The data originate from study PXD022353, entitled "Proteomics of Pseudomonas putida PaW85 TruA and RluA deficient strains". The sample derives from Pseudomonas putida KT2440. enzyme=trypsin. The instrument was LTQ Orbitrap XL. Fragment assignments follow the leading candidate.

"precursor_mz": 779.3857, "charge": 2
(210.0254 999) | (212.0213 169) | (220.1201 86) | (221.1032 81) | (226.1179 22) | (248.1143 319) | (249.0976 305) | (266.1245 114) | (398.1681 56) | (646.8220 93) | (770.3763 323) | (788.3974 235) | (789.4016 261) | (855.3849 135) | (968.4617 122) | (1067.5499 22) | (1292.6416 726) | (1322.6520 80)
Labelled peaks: 226.12 [int PQ]; 248.11 [b2-18]; 249.10 [b2-17]; 266.12 [b2]; 646.82 [y12^2+]; 770.38 [parent-18^2+]; 855.38 [y8]; 968.46 [y9]; 1292.64 [y12]
Matches:
- QHPQVLGFASC(+57.02)SAR	fairly high
Modified residues: carbamidomethylation on C11 | Molecular formula: C66H104N22O20S | Calculated mass: 1556.7518 Da | Error: +3.2 ppm | Matched intensity: 52% | Source protein: Smr domain protein (PP_1824, Q88LV3) | Protein positions: 152-165 | Protein's organism: Pseudomonas putida | Measured neutral mass: 1556.757 Da